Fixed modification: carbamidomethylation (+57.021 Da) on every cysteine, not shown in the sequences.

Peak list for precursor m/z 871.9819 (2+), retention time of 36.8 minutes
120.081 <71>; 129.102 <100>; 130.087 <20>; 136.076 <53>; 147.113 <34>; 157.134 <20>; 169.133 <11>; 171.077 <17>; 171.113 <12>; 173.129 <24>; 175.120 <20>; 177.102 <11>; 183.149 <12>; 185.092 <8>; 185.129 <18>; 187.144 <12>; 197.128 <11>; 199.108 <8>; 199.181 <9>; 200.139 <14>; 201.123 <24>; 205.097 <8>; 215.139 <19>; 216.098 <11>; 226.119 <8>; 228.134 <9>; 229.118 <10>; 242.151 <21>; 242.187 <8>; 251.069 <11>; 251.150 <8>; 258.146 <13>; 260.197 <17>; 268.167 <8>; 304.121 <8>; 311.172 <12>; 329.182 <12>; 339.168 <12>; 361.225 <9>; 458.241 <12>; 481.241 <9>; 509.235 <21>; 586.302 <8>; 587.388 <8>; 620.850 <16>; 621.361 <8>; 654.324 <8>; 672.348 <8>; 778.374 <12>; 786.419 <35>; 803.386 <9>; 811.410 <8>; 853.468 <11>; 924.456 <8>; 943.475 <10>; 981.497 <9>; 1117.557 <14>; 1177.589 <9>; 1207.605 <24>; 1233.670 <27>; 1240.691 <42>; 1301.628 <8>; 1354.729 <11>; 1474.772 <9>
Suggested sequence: AIGFNPTNNQVVEVLK
Chance of being right: 0.90
Mods: none
Theoretical neutral mass: 1741.9363 Da
Precursor mass error: +7.4 ppm
Share of listed intensity explained: 36%
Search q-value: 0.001
Fragment annotation:
147.113: y1
260.197: y2
1240.691: y11
620.850: y11^2
1354.729: y12
185.129: b2
242.151: b3
129.102: y1-18
130.087: y1-17
242.187: y2-18
157.134: a2
654.324: int. PTNNQV
120.081: immonium F

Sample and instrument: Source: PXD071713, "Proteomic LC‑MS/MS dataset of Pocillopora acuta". The sample is from Pocillopora acuta. enzyme=trypsin. Mass spectrometer Q Exactive HF, fragmentation HCD.